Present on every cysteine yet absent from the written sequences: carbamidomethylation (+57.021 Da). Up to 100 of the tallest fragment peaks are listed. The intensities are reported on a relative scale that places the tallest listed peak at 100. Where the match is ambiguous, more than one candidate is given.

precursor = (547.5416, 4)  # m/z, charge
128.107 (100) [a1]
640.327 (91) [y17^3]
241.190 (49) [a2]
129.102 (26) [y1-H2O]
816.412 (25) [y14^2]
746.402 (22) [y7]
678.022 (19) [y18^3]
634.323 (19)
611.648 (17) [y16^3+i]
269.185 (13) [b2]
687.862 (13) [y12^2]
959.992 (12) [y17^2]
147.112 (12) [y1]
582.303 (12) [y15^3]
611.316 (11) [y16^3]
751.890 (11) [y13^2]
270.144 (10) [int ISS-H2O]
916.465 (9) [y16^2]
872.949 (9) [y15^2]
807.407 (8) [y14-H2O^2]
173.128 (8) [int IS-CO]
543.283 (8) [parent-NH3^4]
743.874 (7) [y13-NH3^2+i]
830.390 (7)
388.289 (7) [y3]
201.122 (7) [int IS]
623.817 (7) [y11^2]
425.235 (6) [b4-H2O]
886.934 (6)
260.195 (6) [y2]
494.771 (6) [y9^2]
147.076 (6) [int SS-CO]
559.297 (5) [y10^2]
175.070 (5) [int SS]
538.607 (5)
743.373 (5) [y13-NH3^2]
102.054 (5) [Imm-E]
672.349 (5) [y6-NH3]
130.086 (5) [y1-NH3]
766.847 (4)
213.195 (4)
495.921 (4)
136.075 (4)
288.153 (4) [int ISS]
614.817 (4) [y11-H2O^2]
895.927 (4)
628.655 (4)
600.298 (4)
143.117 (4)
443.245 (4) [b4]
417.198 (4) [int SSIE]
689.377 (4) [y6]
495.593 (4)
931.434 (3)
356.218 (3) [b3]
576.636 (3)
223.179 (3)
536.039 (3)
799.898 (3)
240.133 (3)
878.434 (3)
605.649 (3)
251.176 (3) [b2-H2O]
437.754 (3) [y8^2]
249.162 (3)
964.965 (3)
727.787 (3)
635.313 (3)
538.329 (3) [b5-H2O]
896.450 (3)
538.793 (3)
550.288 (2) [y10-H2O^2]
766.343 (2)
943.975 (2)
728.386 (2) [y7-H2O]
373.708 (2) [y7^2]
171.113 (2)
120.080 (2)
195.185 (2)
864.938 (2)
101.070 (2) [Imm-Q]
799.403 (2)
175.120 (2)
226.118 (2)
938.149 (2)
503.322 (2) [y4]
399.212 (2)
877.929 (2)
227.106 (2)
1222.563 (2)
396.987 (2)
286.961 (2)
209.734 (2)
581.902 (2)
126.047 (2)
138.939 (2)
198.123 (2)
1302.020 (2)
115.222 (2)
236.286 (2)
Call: [Acetyl]-IISSIEQKEENKGGEDKLK (99%)
Modifications: acetylation on the N-terminus
Formula: C93H159N25O35
Monoisotopic mass: 2186.1430 Da
Precursor mass error: -2.6 ppm
Intensity explained: 79%
Bond coverage: 17 of 18
Taxon: Homo sapiens
Observed mass: 2186.137 Da
Residues the ladder does not order: G14-E15

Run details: In terms of species, the sample is from Homo sapiens. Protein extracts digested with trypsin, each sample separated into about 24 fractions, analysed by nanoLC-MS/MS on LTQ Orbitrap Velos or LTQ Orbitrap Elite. The digest was prepared with trypsin. Frag. method: HCD.